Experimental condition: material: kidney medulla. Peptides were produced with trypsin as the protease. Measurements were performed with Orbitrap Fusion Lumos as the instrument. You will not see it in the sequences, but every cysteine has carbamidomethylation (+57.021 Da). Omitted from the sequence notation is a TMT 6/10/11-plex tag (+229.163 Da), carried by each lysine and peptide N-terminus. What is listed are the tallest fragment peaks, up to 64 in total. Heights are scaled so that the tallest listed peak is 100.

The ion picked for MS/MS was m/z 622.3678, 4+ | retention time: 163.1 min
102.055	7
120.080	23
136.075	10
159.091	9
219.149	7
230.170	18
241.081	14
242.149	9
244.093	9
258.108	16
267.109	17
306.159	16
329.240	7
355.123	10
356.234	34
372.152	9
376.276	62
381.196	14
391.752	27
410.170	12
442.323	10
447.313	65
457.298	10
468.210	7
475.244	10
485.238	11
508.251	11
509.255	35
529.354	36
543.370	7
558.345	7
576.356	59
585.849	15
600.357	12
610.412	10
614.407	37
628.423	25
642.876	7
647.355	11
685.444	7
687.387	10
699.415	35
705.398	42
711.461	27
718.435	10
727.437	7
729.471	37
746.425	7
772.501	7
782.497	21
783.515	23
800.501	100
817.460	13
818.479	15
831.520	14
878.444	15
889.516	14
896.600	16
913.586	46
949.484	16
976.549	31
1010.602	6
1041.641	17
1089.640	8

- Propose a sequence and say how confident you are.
  VLSVTAIQENLISALEEAK
Estimated confidence: very high
Other candidates: none

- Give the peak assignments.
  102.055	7 Imm-E
120.080	23 ?
136.075	10 ?
159.091	9 ?
219.149	7 ?
230.170	18 whole tag
241.081	14 ?
242.149	9 internal IQ
244.093	9 internal EN
258.108	16 internal QE
267.109	17 ?
306.159	16 ?
329.240	7 b1
355.123	10 ?
356.234	34 ?
372.152	9 internal QEN
376.276	62 y1
381.196	14 ?
391.752	27 ?
410.170	12 ?
442.323	10 b2
447.313	65 y2
457.298	10 ?
468.210	7 ?
475.244	10 ?
485.238	11 internal IQEN
508.251	11 ?
509.255	35 ?
529.354	36 b3
543.370	7 ?
558.345	7 y3-H2O
576.356	59 y3
585.849	15 ?
600.357	12 ?
610.412	10 b4-H2O
614.407	37 ?
628.423	25 b4
642.876	7 ?
647.355	11 ?
685.444	7 ?
687.387	10 y4-H2O
699.415	35 ?
705.398	42 y4
711.461	27 b5-H2O
718.435	10 ?
727.437	7 ?
729.471	37 b5
746.425	7 ?
772.501	7 ?
782.497	21 b6-H2O
783.515	23 ?
800.501	100 b6
817.460	13 ?
818.479	15 y5
831.520	14 ?
878.444	15 ?
889.516	14 y6
896.600	16 ?
913.586	46 b7
949.484	16 ?
976.549	31 y7
1010.602	6 ?
1041.641	17 b8
1089.640	8 y8

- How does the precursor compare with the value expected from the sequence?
  The theoretical m/z is 622.3675, which gives an error of +0.5 ppm.

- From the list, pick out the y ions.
  y1, y2, y3, y4, y5, y6, y7 and y8.

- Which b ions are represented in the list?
  b1, b2, b3, b4, b5, b6, b7 and b8.

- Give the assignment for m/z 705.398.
  m/z 705.398 is y4: the last 4 residues (EEAK), charge 1+.